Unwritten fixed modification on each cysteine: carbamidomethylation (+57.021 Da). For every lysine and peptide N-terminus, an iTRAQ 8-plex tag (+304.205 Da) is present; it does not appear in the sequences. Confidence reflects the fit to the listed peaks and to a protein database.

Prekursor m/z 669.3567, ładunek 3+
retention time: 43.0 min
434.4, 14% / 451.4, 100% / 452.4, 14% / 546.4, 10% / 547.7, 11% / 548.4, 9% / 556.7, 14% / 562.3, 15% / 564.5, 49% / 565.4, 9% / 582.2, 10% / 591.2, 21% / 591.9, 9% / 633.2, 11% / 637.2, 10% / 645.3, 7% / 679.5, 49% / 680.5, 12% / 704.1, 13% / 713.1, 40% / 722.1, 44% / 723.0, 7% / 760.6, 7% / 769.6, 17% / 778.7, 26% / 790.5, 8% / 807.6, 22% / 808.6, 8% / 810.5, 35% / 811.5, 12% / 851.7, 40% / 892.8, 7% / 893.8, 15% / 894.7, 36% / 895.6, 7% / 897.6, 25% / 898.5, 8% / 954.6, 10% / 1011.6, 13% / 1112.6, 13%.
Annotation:
y1 +K 451.4
y2 +I 564.5
y3 +D 679.5
y4 +Q 807.6
y5 +S 894.7
b1 +E 434.4
b2 +Q 562.3
b4 +TF 810.5
b5 +S 897.6
b6 +G 954.6
b7 +G 1011.6
b8 +T 1112.6
b11(2+) +SQD 722.1
b12(2+) +I 778.7
y4-NH3 790.5
b3-H2O 645.3
b11-H2O(2+) 713.1
b12-H2O(2+) 769.6
y8-H2O(2+) or y2-H2O 546.4
y1 isotope 452.4
y2 isotope 565.4
y3 isotope 680.5
y4 isotope 808.6
b4 isotope 811.5
y5 isotope 895.6
b5 isotope 898.5
First choice: EQTFSGGTSQDIK
Certainty: 99%
Mods: only the fixed ones | Elemental formula: C72[13C]14H140N22[15N]2O30 | Theoretical neutral mass: 2005.0578 Da | Precursor error: -4.7 ppm | Share of listed intensity explained: 77% | Cleavages seen: 11 of 12 | Observed mass: 2005.048 Da

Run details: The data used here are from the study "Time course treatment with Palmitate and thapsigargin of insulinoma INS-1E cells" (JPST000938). Sample organism: Rattus rattus. Proteolysis was carried out with trypsin. The fragmentation method was CID, and the measurements were made on LTQ Orbitrap Velos. The fragment scans are low resolution (about ±0.5 m/z).